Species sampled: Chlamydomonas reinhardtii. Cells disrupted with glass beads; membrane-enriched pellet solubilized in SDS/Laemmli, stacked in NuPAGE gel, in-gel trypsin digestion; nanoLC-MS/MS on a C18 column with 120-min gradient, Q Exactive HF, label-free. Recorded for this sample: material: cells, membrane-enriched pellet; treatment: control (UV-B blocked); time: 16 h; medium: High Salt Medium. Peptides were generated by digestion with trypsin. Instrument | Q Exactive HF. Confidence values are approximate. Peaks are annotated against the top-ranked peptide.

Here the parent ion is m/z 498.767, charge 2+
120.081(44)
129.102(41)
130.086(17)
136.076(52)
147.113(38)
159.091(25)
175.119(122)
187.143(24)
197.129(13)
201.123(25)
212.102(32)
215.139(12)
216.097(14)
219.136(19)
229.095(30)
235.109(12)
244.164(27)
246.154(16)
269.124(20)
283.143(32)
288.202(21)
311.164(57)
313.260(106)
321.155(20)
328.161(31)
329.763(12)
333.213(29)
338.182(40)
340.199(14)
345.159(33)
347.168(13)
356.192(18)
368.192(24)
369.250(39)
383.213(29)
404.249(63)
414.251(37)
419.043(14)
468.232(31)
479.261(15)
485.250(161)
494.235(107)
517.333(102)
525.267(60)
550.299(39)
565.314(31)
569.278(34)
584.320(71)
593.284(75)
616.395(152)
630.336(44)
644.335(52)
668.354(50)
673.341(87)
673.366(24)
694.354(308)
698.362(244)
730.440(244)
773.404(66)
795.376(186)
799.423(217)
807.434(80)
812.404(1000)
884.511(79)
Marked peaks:
175.119 → y1
338.182 → y2
485.250 → y3
584.320 → y4
698.362 → y5
812.404 → y6
321.155 → y2-NH3
795.376 → y6-NH3
229.095 → int(NN)
328.161 → int(NNV)
120.081 → immonium F
136.076 → immonium Y
Putative IDs:
  AINNVFYR (0.99)
Chemical formula: C46H69N13O12
Explained intensity: 42%
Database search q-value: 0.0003
Taxon: Chlamydomonas reinhardtii
Observed mass: 995.519 Da
Another precursor seems to contribute: LGPNVIASVK (2+, m/z 499.31): y1 147.113, y3 333.213, y4 404.249, y5 517.333, y7 730.440